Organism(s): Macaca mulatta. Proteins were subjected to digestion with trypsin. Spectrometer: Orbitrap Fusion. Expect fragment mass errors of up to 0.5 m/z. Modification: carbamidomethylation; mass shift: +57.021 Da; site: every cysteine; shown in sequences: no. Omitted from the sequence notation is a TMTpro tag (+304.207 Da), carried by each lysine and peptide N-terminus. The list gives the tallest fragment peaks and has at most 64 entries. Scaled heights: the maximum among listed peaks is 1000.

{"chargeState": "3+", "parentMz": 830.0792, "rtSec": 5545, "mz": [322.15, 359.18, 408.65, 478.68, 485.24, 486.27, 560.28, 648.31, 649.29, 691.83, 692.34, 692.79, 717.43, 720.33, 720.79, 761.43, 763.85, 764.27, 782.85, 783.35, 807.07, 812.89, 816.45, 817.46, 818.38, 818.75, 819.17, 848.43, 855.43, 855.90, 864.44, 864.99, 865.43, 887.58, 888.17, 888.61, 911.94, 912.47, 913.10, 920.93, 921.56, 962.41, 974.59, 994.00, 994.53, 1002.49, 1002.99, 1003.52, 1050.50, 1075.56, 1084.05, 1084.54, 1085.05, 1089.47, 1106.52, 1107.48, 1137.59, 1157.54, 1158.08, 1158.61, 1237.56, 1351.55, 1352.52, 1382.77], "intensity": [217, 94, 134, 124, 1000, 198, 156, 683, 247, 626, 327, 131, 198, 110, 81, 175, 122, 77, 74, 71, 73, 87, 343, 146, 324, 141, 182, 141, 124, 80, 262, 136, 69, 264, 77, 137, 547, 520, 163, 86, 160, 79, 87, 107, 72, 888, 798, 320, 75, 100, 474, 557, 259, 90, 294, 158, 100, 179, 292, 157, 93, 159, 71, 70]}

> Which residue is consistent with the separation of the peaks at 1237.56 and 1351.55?
The gap is 113.99, which matches asparagine (N), residue mass 114.04.

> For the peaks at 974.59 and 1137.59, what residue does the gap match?
They sit 163.00 apart, and that matches tyrosine (Y) (residue mass 163.06).

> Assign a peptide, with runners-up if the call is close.
1. AAQAAVASYNMGSNSLYYFR (99%)

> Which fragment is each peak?
y(2) (322.15), y(3) (485.24), y(3)+i (486.27), y(4) (648.31), y(4)+i (649.29), b(11)^2 (691.83), b(5) (717.43), b(12)^2 (720.33), y(5) (761.43), b(13)^2 (763.85), b(6) (816.45), b(6)+i (817.46), y(6) (848.43), b(15)-18^2 (855.43), b(15)^2 (864.44), b(7) (887.58), b(16)-18^2 (911.94), b(16)^2 (920.93), y(7) (962.41), b(8) (974.59), b(17)^2 (1002.49), b(18)^2 (1084.05), y(9)-17 (1089.47), y(9) (1106.52), y(9)+i (1107.48), b(9) (1137.59), b(19)^2 (1157.54), y(10) (1237.56), y(11) (1351.55), y(11)+i (1352.52), b(11) (1382.77)

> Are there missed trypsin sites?
No missed sites.